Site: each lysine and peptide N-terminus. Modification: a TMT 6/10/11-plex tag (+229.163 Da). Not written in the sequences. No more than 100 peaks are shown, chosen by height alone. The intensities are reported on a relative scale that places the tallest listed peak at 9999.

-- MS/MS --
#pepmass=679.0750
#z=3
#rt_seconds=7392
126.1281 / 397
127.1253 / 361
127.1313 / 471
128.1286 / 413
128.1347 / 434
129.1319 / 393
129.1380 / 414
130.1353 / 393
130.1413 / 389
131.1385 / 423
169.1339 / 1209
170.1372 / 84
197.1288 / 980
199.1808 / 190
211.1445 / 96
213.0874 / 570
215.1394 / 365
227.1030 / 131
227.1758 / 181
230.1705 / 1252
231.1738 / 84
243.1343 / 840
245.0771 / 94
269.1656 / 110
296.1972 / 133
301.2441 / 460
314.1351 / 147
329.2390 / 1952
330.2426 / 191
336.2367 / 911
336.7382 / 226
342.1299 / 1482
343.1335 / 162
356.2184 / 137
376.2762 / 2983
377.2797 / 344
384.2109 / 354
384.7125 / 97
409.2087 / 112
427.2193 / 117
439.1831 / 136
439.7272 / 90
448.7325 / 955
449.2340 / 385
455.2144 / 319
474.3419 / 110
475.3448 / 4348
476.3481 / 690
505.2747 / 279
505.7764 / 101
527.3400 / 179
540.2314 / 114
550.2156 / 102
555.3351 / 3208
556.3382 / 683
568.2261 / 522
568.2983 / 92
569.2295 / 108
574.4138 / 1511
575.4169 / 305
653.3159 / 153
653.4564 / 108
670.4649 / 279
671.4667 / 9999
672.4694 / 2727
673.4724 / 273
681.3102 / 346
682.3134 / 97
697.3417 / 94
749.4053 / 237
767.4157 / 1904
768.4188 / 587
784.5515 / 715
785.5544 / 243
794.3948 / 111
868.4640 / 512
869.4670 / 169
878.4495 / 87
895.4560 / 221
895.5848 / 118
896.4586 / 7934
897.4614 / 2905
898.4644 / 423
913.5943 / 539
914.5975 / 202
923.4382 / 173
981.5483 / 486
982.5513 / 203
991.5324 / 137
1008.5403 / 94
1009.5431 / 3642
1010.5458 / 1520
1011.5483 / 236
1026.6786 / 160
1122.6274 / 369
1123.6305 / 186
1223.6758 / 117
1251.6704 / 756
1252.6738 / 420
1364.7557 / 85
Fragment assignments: 376.2762 (y1), 475.3448 (y2), 574.4138 (y3), 671.4667 (y4), 336.2367 (y4++), 784.5515 (y5), 913.5943 (y6), 1026.6786 (y7), 329.2390 (b1), 555.3351 (b3), 767.4157 (b5), 896.4586 (b6), 1009.5431 (b7), 1122.6274 (b8), 1251.6704 (b9), 1364.7557 (b10), 653.4564 (y4-H2O), 895.5848 (y6-H2O), 749.4053 (b5-H2O), 878.4495 (b6-H2O), 991.5324 (b7-H2O), 301.2441 (a1), 527.3400 (a3), 868.4640 (a6), 981.5483 (a7), 1223.6758 (a9), 169.1339 (int. PV-CO), 197.1288 (int. PV), 199.1808 (int. II-CO), 211.1445 (int. LP), 213.0874 (int. PD), 215.1394 (int. EI-CO), 227.1030 (int. PE), 227.1758 (int. II), 243.1343 (int. EI), 245.0771 (int. DE), 296.1972 (int. PVV), 342.1299 (int. EPD), 356.2184 (int. EII), 439.1831 (int. PEPD), 455.2144 (int. PDEI), 568.2261 (int. PEPDE), 568.2983 (int. PDEII), 681.3102 (int. PEPDEI), 697.3417 (int. PDEIIE), 230.1705 (tag ion), 126.1281 (reporter), 127.1253 (reporter), 127.1313 (reporter), 128.1286 (reporter), 128.1347 (reporter), 129.1319 (reporter), 129.1380 (reporter), 130.1353 (reporter), 130.1413 (reporter), 131.1385 (reporter), 170.1372 (int. PV-CO 13C), 231.1738 (tag ion 13C), 330.2426 (b1 13C), 336.7382 (y4++ 13C), 343.1335 (int. EPD 13C), 377.2797 (y1 13C), 476.3481 (y2 13C), 556.3382 (b3 13C), 569.2295 (int. PEPDE 13C), 575.4169 (y3 13C), 672.4694 (y4 13C), 673.4724 (y4 13C2), 682.3134 (int. PEPDEI 13C), 768.4188 (b5 13C), 785.5544 (y5 13C), 869.4670 (a6 13C), 897.4614 (b6 13C), 898.4644 (b6 13C2), 914.5975 (y6 13C), 982.5513 (a7 13C), 1010.5458 (b7 13C), 1011.5483 (b7 13C2), 1123.6305 (b8 13C), 1252.6738 (b9 13C)
First choice: VPEPDEIIELPVVK - almost certain, 99%
Mods: only the fixed ones; Elemental formula: C89[13C]8H161N17[15N]2O27; Precursor mass error: +0.7 ppm; Matched intensity: 94%; Bonds covered: 11 of 13; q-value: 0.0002; Order not shown by the fragments: P2-E3, P4-D5

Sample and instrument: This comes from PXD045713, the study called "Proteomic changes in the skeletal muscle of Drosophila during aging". The sample was sourced from Drosophila melanogaster. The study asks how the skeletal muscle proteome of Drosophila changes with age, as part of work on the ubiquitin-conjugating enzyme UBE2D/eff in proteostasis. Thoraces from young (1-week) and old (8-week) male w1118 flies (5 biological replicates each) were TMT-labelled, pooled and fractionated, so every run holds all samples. Recorded for this sample: run type: fraction series; strain: w1118; material: thorax (skeletal muscle), male; mixed conditions: age 1 week and 8 weeks; fraction: 15. The proteins were cleaved with trypsin. The spectra come from Orbitrap Fusion, and fragmentation was by HCD.